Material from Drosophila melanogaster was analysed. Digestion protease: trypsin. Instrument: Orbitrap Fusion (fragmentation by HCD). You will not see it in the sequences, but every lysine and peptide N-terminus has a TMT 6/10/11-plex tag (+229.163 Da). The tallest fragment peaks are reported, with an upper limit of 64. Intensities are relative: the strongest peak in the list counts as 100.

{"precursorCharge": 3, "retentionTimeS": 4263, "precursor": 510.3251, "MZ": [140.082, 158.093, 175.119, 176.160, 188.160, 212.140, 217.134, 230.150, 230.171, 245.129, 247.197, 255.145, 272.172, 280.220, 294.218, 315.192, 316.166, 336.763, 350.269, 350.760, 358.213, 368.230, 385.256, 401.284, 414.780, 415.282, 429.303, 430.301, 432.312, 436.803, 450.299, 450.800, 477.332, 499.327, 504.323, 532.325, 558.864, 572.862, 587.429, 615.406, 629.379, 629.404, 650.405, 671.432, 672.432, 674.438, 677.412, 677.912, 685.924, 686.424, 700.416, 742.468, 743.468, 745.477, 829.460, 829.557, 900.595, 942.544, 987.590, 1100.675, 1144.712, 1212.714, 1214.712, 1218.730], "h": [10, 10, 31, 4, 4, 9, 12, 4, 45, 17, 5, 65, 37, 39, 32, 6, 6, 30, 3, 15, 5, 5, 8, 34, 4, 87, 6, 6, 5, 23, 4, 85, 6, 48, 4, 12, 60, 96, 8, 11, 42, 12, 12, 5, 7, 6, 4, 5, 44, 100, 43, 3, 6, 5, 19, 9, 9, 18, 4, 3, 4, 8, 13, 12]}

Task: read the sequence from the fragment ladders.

From precursor m/z 510.3251 and charge 3+, the neutral mass comes to 1527.953 Da.

y series (read from the C-terminus; start 19.018, water plus a proton):
y1 175.119: +156.101 = R
y2 272.172: +97.053 = P
y3 385.256: +113.084 = L/I
y4 532.325: +147.069 = F
y5 629.379: +97.054 = P
y6 700.416: +71.037 = A
y7 829.460: +129.044 = E
y8 942.544: +113.084 = L/I
From the last y ion up to MH+: 586.42 = K(+229.16) with the terminal +229.16

b series (read from the N-terminus; start 1.007, a proton):
b1 587.429: +586.422 = K(+229.16) with the terminal +229.16
b3 829.557: +242.128 = possibly E + L/I
b4 900.595: +71.038 = A
b6 1144.712: +244.117 = possibly F + P, or L/I + M
Remaining mass between the last b ion and MH+ - H2O: 366.24 = an unread stretch

With a calculated mass of 1527.954 Da, KIEAPFIPR is the matched peptide. The mass differences alone cannot distinguish L from I.

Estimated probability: 99%
Ions assigned:
- 158.093: y1-NH3
- 175.119: y1
- 217.134: internal PF-CO
- 230.171: tag ion
- 245.129: internal PF
- 255.145: y2-NH3
- 272.172: y2
- 294.218: b1²⁺
- 315.192: y5²⁺
- 316.166: internal APF
- 350.760: b2²⁺
- 358.213: internal PFI
- 368.230: y3-NH3
- 385.256: y3
- 415.282: b3²⁺
- 450.800: b4²⁺
- 499.327: b5²⁺
- 504.323: parent-H2O³⁺
- 532.325: y4
- 572.862: b6²⁺
- 587.429: b1
- 629.379: y5
- 629.404: b7²⁺
- 700.416: y6
- 829.460: y7
- 829.557: b3
- 900.595: b4
- 942.544: y8
- 1144.712: b6